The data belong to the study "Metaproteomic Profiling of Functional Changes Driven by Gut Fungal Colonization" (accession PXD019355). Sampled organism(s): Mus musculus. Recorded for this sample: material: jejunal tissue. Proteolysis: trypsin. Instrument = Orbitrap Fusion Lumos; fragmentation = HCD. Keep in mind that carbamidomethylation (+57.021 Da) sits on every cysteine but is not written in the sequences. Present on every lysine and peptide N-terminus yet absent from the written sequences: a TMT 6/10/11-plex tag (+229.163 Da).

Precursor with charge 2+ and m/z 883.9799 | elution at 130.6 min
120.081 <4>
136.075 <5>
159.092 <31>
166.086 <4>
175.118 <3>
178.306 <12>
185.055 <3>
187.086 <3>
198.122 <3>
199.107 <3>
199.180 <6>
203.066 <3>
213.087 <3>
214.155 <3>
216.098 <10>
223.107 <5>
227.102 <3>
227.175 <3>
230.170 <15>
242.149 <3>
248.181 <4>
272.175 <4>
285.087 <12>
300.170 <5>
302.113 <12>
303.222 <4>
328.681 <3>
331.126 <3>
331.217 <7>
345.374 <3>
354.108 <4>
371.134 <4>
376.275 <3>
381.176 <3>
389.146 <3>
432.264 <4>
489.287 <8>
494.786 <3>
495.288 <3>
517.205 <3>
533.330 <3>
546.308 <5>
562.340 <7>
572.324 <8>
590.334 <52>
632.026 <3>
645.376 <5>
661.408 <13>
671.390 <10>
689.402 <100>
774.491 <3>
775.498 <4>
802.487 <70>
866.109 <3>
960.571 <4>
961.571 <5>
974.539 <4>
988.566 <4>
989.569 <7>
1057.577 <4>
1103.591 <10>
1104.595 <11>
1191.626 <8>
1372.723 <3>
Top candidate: TTGTVIWDSQLLGF
Probability correct: 99%
Modified residues: only the fixed ones
Calculated mass: 1765.9453 Da
Matched intensity: 78%
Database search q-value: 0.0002
Species: Mus musculus
Neutral mass: 1765.945 Da
Peptide ends: one end was not made by the enzyme
Residues the ladder does not order: S9-L12
Fragment annotation: 120.081 is F immonium | 159.092 is W immonium | 166.086 is y1 | 185.055 is internal DS-18 | 199.180 is internal LL-28 | 203.066 is internal DS | 214.155 is internal QL-28 | 216.098 is internal SQ | 223.107 is y2 | 227.175 is internal LL | 230.170 is cleaved tag | 242.149 is internal QL | 272.175 is internal IW-28 | 300.170 is internal IW | 302.113 is internal WD | 303.222 is a1 | 331.126 is internal DSQ | 331.217 is b1 | 371.134 is internal WDS-18 | 389.146 is internal WDS | 432.264 is b2 | 489.287 is b3 | 517.205 is internal WDSQ | 562.340 is a4 | 572.324 is b4-18 | 590.334 is b4 | 661.408 is a5 | 671.390 is b5-18 | 689.402 is b5 | 774.491 is a6 | 802.487 is b6 | 960.571 is a7 | 988.566 is b7 | 1103.591 is b8 | 1104.595 is b8 13C